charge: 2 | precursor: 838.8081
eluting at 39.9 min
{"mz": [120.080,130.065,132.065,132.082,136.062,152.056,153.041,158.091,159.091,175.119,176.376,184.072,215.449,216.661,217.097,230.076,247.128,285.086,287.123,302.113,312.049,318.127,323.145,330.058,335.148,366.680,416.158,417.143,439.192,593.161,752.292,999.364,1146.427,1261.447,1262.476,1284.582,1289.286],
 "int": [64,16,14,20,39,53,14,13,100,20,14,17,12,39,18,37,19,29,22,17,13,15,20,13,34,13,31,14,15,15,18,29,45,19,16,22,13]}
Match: NDWDFC(cam)SSNSEC(cam)R (very strong, 99%)
Chemical formula: C66H93N21O27S2
Calculated monoisotopic mass: 1675.5991 Da
Mass error: +1.5 ppm
Matched intensity: 48%
Backbone bonds with an ion: 7 of 12
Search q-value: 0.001
Residues the ladder does not order: N1-D2, C6-S7, S8-E11
Peak assignments: 120.080 (Imm-F) | 158.091 (y1-17) | 159.091 (Imm-W) | 175.119 (y1) | 230.076 (b2) | 302.113 (internal-DW) | 318.127 (y2-17) | 335.148 (y2) | 416.158 (b3) | 752.292 (y6) | 999.364 (y8) | 1146.427 (y9) | 1261.447 (y10)

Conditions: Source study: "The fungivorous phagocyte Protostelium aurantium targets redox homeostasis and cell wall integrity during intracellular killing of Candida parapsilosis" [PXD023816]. The study covers Lodderomyces parapsilosis and Planoprotostelium fungivorum. Sample details: material: amoeba trophozoite cytoplasmic granules; medium: 2 mM phosphate buffer with Candida parapsilosis as food; extract: 2% acetic acid extract of membrane pellet, 10 kDa concentrated. The protease here was trypsin. Instrument for these spectra: Q Exactive HF.